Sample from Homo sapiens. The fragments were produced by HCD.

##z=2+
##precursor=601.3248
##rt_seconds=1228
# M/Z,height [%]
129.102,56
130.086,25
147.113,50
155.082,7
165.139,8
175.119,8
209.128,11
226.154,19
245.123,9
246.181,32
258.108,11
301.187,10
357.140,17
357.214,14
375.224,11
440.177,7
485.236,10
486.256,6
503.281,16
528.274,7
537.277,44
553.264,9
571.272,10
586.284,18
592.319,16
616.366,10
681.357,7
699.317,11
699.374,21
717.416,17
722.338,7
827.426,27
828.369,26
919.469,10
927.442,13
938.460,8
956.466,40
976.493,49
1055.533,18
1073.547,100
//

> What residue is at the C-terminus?
K, lysine.

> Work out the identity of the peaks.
{"y10": 1073.547, "y1-H2O": 129.102, "y1": 147.113, "y9": 976.493, "y10++": 537.277, "b9": 956.466, "y2": 246.181, "b8": 827.426, "y1-NH3": 130.086, "b2": 226.154, "b10": 1055.533, "b6": 586.284, "y6": 717.416, "internal PGSD": 357.140, "prec-H2O++": 592.319, "y4": 503.281, "y3-H2O": 357.214, "internal QE": 258.108, "b2-NH3": 209.128, "y3": 375.224, "y5": 616.366, "internal PGSDTL": 571.272, "y8": 919.469, "b5": 485.236, "b9-H2O": 938.460, "b10++": 528.274, "internal PG": 155.082, "b7-H2O": 681.357, "y4-NH3": 486.256}

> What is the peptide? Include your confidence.
KPGSDTLQEVK (prob. 99%)

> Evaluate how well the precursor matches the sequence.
0.0 ppm, based on a calculated m/z of 601.3248.

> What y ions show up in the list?
y1, y2, y3, y4, y5, y6, y8, y9 and y10.

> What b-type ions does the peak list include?
b2, b5, b6, b8, b9 and b10.

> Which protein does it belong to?
Chymase (CMA1, P23946), residues 156 to 166.